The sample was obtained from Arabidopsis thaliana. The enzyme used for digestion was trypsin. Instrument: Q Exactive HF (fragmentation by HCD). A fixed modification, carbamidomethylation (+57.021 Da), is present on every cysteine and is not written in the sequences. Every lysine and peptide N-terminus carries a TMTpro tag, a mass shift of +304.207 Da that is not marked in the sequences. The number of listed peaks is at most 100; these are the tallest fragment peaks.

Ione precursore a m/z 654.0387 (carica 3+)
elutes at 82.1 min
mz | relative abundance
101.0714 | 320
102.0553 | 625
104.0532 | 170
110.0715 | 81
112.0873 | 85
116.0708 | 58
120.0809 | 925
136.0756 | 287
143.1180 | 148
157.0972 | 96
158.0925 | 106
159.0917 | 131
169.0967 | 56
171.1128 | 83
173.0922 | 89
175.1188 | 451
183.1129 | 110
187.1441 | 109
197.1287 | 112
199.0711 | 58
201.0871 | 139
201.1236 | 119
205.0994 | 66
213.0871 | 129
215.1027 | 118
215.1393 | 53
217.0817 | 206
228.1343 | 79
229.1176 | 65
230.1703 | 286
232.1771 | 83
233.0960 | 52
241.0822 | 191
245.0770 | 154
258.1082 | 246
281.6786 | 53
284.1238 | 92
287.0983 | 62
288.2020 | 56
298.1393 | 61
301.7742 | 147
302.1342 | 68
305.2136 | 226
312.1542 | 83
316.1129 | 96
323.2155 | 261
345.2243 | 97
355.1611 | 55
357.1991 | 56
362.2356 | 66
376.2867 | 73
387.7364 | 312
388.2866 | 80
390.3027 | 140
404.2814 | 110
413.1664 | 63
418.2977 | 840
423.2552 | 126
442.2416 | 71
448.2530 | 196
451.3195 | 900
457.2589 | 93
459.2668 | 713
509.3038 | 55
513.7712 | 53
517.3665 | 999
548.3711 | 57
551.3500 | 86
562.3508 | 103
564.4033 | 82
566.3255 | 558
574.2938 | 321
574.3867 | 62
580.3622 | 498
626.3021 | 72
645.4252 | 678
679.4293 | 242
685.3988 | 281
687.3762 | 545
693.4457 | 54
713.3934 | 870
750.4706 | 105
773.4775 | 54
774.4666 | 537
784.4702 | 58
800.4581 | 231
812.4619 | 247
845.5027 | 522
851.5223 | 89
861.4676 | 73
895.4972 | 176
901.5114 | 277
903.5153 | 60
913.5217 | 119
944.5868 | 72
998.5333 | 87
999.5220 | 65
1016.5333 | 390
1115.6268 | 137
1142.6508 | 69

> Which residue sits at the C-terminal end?
It is arginine (R).

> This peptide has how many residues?
15 residues.

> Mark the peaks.
y1 +R 175.1188
y2 +I 288.2020
y3 +G 345.2243
y4 +N 459.2668
y5 +D 574.2938
y6 +L 687.3762
y7 +L 800.4581
y8 +T 901.5114
y9 +D 1016.5333
b1 +L 418.2977
b2 +V 517.3665
b3 +Q 645.4252
b4 +E 774.4666
b5 +A 845.5027
y1-NH3 158.0925
y4-NH3 442.2416
y9-H2O 998.5333
a1 390.3027
internal-DNG 287.0983
immonium Q 101.0714
immonium E 102.0553
immonium R-NH3 112.0873
whole tag 305.2136

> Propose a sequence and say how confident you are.
LVQEAVDTLLDNGIR (99%)

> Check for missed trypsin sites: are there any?
No.